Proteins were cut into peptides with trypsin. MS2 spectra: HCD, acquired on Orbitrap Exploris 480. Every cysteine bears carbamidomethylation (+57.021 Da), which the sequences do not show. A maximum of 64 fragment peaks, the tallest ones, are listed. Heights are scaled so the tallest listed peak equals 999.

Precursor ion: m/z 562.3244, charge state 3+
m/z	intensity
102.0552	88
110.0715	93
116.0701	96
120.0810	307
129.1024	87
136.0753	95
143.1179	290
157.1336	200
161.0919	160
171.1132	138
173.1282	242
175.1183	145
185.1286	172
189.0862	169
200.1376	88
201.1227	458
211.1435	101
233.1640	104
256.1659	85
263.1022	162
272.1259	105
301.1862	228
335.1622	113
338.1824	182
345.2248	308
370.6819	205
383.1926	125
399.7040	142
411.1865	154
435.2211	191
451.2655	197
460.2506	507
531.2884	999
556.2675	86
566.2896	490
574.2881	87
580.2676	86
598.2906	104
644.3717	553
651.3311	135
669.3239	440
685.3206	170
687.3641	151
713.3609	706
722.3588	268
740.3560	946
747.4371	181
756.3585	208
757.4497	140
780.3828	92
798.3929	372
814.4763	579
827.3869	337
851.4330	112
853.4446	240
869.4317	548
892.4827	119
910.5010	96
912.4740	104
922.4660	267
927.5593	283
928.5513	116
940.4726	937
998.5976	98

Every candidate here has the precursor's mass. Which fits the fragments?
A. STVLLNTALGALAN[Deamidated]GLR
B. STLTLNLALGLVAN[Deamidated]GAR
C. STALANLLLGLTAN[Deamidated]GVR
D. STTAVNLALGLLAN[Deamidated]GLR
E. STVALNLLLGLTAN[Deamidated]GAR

Choice D, STTAVNLALGLLAN[Deamidated]GLR.

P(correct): 99%
Identified fragments:
m/z 161.0919: a2
m/z 175.1183: y1
m/z 189.0862: b2
m/z 272.1259: b3-H2O
m/z 345.2248: y3
m/z 460.2506: y4
m/z 531.2884: y5
m/z 556.2675: b6-H2O
m/z 574.2881: b6
m/z 644.3717: y6
m/z 687.3641: b7
m/z 757.4497: y7
m/z 814.4763: y8
m/z 910.5010: b10-H2O
m/z 927.5593: y9
m/z 998.5976: y10